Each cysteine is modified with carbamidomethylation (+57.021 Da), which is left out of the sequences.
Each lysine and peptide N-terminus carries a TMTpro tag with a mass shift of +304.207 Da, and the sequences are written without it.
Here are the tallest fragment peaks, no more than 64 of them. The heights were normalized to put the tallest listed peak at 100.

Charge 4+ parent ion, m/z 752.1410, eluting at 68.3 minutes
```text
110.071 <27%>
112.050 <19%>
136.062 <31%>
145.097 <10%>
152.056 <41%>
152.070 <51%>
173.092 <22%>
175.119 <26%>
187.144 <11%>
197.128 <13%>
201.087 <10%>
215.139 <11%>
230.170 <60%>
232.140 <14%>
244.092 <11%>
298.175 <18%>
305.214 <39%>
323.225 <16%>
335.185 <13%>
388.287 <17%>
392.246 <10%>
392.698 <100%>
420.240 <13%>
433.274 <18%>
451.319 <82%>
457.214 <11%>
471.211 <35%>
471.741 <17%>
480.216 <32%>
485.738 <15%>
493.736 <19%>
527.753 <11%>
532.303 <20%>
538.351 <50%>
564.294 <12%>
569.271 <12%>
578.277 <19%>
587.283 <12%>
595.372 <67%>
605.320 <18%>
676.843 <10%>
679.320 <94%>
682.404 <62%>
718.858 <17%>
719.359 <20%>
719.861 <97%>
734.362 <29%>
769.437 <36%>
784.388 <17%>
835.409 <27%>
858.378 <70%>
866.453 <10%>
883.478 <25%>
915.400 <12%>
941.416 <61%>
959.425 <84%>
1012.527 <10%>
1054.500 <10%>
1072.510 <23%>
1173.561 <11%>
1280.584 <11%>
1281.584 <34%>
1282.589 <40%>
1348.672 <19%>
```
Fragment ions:
451.319	y1 +K
433.274	b1 +Q
605.320	b3 +GD
734.362	b4 +E
835.409	b5 +T
305.214	cleaved tag
Call: QGDETPSTNNGSDDEKTGLK (0.90)
Formula: C106[13C]21H208N28[15N]6O48 | Protein: Rab GTPase-activating protein 1 (RABGAP1, Q9Y3P9) | Organism: Homo sapiens | Order taken from the database: G2-D3, P6-L19

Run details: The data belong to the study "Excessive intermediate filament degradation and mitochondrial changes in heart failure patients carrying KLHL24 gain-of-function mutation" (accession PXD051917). The specimen is from Homo sapiens. The peptides result from digestion with trypsin. For these measurements the instrument was Orbitrap Exploris 480 and fragmentation was done by HCD.